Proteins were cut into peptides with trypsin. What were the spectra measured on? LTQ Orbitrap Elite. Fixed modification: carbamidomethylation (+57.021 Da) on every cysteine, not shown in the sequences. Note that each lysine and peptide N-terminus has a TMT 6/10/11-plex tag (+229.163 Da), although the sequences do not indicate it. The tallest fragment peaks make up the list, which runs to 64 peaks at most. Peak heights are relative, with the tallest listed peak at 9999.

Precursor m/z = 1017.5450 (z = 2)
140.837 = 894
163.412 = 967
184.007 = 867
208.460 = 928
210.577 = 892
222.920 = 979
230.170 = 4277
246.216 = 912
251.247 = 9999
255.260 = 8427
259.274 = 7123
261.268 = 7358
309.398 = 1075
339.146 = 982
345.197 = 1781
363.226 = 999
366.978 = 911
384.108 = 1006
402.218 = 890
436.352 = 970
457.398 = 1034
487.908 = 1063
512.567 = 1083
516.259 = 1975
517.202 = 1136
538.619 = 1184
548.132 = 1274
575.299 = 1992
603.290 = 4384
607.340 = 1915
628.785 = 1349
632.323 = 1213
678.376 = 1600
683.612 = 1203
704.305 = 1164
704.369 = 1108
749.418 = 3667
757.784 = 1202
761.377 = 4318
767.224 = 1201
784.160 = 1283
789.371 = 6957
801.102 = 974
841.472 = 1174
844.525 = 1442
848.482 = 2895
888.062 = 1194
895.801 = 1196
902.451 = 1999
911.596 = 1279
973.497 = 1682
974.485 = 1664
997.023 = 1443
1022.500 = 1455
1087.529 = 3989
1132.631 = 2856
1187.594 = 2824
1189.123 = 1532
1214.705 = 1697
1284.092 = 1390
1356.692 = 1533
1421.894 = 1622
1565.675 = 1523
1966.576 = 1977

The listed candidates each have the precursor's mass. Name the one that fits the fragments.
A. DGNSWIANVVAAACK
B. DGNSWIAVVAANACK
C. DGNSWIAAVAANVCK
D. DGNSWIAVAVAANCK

Answer: A
Matched b and y ions stand at 14 for A, 9 for B, 9 for C and 8 for D.

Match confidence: near certain
Fragment ions: 230.170 [tag ion]; 345.197 [b1]; 402.218 [b2]; 516.259 [b3]; 575.299 [a4]; 603.290 [b4]; 607.340 [y3]; 678.376 [y4]; 749.418 [y5]; 761.377 [a5]; 789.371 [b5]; 848.482 [y6]; 902.451 [b6]; 973.497 [b7]; 1087.529 [b8]; 1132.631 [y9]; 1356.692 [b11]